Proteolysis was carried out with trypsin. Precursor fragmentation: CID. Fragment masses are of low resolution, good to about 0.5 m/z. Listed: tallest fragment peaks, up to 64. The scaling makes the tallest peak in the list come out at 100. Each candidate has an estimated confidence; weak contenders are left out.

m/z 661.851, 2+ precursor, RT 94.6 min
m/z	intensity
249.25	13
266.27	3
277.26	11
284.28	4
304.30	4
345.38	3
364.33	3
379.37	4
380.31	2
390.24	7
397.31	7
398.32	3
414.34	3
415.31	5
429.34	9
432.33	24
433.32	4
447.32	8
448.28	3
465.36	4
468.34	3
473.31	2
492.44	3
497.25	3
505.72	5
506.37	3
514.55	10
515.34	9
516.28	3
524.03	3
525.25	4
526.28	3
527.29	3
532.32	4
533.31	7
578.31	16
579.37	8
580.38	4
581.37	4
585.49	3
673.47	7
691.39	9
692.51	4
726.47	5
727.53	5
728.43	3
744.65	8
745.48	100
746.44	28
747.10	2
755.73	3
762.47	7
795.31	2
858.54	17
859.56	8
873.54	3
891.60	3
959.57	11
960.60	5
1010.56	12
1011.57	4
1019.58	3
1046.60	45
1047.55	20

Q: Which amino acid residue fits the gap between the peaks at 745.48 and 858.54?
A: Gap of 113.06 observed, consistent with residue mass 113.08 for leucine or isoleucine (L/I).

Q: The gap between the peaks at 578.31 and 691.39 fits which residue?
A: The spacing of 113.08 matches leucine or isoleucine (L/I), whose residue mass is 113.08.

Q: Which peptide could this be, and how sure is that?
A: YLSTLLAEQER
Assignment confidence: 99%

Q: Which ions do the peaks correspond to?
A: 249.25 [a2+]; 277.26 [b2+]; 304.30 [y2+]; 364.33 [b3+]; 414.34 [y3-H2O+]; 415.31 [y3-NH3+]; 432.33 [y3+]; 433.32 [y3+ M+1]; 447.32 [b4-H2O+]; 465.36 [b4+]; 578.31 [b5+]; 579.37 [b5+ M+1]; 673.47 [b6-H2O+]; 691.39 [b6+]; 692.51 [b6+ M+1]; 745.48 [y6+]; 746.44 [y6+ M+1]; 762.47 [b7+]; 858.54 [y7+]; 859.56 [y7+ M+1]; 873.54 [b8-H2O+]; 891.60 [b8+]; 959.57 [y8+]; 960.60 [y8+ M+1]; 1019.58 [b9+]; 1046.60 [y9+]; 1047.55 [y9+ M+1]

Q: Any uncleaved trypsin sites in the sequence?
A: Zero missed sites.

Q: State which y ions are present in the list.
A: y2, y3, y6, y7, y8 and y9.

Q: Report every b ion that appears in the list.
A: b2, b3, b4, b5, b6, b7, b8 and b9.